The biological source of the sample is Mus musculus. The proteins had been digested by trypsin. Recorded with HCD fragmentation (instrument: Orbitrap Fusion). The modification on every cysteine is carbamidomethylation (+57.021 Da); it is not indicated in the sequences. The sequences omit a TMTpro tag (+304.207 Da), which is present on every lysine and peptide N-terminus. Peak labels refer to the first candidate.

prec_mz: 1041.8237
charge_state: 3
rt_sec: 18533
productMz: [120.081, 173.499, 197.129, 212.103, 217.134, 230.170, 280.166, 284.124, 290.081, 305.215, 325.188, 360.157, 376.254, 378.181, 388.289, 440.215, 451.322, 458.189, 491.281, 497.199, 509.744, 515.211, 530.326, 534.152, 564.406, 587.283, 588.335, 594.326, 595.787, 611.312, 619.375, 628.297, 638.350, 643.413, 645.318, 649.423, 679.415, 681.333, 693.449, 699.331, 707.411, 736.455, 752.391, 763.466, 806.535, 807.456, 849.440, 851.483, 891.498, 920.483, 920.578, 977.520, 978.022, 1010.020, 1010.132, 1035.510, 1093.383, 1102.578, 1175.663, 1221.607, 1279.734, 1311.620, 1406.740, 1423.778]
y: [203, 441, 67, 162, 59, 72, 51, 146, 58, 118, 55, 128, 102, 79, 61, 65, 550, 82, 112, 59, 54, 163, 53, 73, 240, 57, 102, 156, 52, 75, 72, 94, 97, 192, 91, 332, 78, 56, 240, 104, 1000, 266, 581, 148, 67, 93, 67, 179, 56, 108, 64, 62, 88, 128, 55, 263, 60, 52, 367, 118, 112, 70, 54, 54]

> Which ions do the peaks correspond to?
[(451.322, "y1 +K"), (564.406, "y2 +L"), (693.449, "y3 +E"), (806.535, "y4 +L"), (920.578, "y5 +N"), (1279.734, "y8 +PFD"), (376.254, "b1 +A"), (491.281, "b2 +D"), (638.350, "b3 +F"), (752.391, "b4 +N"), (849.440, "b5 +P"), (920.483, "b6 +A"), (1035.510, "b7 +D"), (1311.620, "b9 +FE"), (284.124, "internal PAD"), (360.157, "internal DPF"), (534.152, "internal CEED"), (587.283, "internal PFDNL"), (120.081, "imm(F)"), (305.215, "tag ion")]

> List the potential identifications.
ADFNPADFECEEDPFDNLELK
Confidence: probable, 90%
Other contenders: none in contention
Likely also present: AM[Oxidation]ALPSSGEGLAFFTFPNIDSPTK (3+, m/z 1041.55): b3 594.326, y3 649.423, b4 707.411, y4 736.455, y5 851.483, b6 891.498, y8 1175.663, y10 1423.778